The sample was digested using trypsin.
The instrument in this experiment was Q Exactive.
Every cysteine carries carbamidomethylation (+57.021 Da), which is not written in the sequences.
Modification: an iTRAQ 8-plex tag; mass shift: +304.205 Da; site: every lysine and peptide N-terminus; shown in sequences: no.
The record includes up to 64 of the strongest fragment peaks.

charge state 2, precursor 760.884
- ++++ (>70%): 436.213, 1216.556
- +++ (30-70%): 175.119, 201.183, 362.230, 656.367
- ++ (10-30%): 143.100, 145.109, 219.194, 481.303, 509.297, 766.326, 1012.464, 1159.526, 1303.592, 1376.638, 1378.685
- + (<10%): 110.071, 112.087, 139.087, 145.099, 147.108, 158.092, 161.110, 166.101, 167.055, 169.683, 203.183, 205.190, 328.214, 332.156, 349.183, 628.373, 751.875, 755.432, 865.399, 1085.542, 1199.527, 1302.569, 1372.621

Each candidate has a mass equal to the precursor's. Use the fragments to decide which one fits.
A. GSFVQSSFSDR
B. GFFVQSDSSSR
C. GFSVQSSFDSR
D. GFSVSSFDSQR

GFFVQSDSSSR (B).

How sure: 99%
Peak annotations: 436.213 [y4], 362.230 [b1], 656.367 [b3], 175.119 [y1], 481.303 [a2], 509.297 [b2], 1012.464 [y9], 766.326 [y7], 1159.526 [y10], 628.373 [a3], 158.092 [y1-NH3], 755.432 [b4], 865.399 [y8], 751.875 [p-H2O²⁺], 1085.542 [b7], 112.087 [immonium R-NH3], 349.183 [y3], 332.156 [y3-NH3]